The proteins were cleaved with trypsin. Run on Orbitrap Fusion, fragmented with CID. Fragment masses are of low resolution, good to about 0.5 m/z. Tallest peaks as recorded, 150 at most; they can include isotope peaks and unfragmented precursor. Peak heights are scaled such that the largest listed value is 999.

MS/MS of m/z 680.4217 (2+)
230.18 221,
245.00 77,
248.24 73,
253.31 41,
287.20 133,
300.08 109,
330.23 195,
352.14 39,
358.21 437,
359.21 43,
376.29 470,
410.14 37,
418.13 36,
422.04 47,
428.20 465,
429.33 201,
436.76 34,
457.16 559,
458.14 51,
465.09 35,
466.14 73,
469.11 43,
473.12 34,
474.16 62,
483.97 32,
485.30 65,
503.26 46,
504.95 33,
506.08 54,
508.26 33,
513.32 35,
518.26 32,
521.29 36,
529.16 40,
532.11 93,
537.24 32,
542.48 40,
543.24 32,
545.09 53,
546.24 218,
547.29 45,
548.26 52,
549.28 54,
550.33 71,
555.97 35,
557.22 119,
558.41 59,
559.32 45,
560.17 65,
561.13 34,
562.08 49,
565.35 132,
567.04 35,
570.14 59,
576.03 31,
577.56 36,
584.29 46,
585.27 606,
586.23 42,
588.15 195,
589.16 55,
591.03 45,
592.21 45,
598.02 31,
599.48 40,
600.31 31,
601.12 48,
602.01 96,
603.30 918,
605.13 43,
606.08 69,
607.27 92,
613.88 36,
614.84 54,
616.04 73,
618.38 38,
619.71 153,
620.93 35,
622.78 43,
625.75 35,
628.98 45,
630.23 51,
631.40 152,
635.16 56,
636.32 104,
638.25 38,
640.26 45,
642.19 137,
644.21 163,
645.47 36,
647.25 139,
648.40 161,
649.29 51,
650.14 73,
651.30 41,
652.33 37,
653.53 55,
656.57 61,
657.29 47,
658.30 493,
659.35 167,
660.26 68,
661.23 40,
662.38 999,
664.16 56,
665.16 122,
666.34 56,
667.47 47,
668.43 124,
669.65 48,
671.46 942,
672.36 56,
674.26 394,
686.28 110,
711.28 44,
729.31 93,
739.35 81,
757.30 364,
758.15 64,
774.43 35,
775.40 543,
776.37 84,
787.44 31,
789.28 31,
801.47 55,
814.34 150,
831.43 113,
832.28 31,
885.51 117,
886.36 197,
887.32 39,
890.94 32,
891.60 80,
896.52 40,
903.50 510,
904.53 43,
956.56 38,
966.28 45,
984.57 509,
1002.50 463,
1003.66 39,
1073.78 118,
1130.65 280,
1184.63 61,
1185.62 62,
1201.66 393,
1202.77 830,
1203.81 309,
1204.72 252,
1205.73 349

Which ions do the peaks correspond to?
y1 +K[TMT6plex] 376.29; y2 +K[Acetyl] 546.24; y3 +G 603.30; y4 +A 674.26; y5 +T 775.40; y6 +Q 903.50; y7 +V 1002.50; y8 +A 1073.78; b1 +[TMT6plex]-G 287.20; b2 +A 358.21; b3 +V 457.16; b4 +Q 585.27; b5 +T 686.28; b6 +A 757.30; b7 +G 814.34; b8 +K[Acetyl] 984.57; y6-H2O 885.51; y6-NH3 886.36; b5-H2O 668.43; b6-H2O 739.35; a2 330.23; a6 729.31; parent-H2O^2 671.46; b3 13C 458.14; y2 13C 547.29; b6 13C 758.15; y5 13C 776.37; y6-NH3 13C 887.32; y6 13C 904.53; y7 13C 1003.66

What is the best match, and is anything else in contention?
[TMT6plex]-GAVQTAGK[Acetyl]K[TMT6plex]
Confidence: 99%

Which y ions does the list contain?
y1, y2, y3, y4, y5, y6, y7 and y8.

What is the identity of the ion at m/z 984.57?
The identity of the m/z 984.57 peak is b8: the first 8 residues (GAVQTAGK), charge 1+.

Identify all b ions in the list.
b1, b2, b3, b4, b5, b6, b7 and b8.

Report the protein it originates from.
28S rRNA (cytosine(4447)-C(5))-methyltransferase (NOP2, P46087), residues 84 to 92.